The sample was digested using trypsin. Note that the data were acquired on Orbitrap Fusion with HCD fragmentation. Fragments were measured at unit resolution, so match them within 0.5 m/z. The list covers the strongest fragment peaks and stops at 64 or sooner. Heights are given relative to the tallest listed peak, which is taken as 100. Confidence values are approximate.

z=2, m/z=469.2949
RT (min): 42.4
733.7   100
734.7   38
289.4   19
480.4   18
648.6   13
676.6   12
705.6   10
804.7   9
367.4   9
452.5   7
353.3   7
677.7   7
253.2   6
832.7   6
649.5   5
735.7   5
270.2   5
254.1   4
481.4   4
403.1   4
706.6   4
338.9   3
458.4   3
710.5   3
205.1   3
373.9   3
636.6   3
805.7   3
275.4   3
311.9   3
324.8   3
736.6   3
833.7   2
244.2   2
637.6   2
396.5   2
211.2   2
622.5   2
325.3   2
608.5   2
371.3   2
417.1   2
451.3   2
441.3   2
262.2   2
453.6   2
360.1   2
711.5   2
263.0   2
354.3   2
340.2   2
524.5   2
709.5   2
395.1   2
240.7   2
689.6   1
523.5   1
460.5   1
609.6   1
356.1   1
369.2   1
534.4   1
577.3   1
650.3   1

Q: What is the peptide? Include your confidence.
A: LRPIPVGVS
Assignment confidence: secure

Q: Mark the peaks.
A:
- 205.1: y2
- 458.4: y5
- 270.2: b2
- 367.4: b3
- 480.4: b4
- 289.4: b5 2+
- 676.6: b6
- 733.7: b7
- 832.7: b8
- 244.2: y3-H2O
- 253.2: b2-NH3
- 648.6: a6
- 705.6: a7
- 804.7: a8
- 481.4: b4 M+1
- 677.7: b6 M+1
- 734.7: b7 M+1
- 833.7: b8 M+1

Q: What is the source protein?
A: Protease Do-like 1, chloroplastic (DEGP1, O22609), residues 216 to 224 (shared; other genes: 1).

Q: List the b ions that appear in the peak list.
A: b2, b3, b4, b5, b6, b7 and b8.